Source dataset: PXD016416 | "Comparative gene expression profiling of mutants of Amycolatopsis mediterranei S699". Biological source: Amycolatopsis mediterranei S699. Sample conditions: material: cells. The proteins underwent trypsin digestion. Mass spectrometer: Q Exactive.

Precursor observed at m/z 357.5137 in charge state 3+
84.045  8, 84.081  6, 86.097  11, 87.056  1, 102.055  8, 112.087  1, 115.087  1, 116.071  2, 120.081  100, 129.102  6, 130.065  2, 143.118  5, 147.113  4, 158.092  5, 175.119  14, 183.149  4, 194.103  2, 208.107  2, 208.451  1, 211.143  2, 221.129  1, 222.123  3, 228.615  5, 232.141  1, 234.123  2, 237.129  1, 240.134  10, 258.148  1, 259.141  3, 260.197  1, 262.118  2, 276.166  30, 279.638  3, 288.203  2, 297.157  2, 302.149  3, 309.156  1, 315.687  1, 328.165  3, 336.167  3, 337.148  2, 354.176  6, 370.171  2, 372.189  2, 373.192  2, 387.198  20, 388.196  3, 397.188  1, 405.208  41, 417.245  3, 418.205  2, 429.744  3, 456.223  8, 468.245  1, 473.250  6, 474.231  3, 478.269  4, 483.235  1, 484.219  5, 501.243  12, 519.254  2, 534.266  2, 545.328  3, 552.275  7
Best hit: EKNFFETR, near certain, 99%
Mods: none
Chemical formula: C48H71N13O15
Mass error: +0.0 ppm
Intensity explained: 70%
Protein: Ribonucleoside-diphosphate reductase subunit beta (RAM_14630, A0A9R0U860)
Position in protein: 337-344
Taxon: Amycolatopsis mediterranei
Measured neutral mass: 1069.519 Da
Interpreted peaks: 120.08: Imm-F; 405.21: y3; 276.17: y2; 387.20: y3-H2O; 175.12: y1; 501.24: b4-H2O; 240.13: b2-H2O; 102.06: a1; 84.05: Imm-E-H2O; 552.28: y4; 354.18: b3-H2O; 84.08: Imm-K-NH3; 158.09: y1-NH3; 259.14: y2-NH3; 234.12: NF-CO internal; 194.10: y3-H2O^2; 519.25: b4; 372.19: b3; 534.27: y4-H2O; 262.12: NF internal; 87.06: Imm-N; 112.09: Imm-R-NH3; 258.15: b2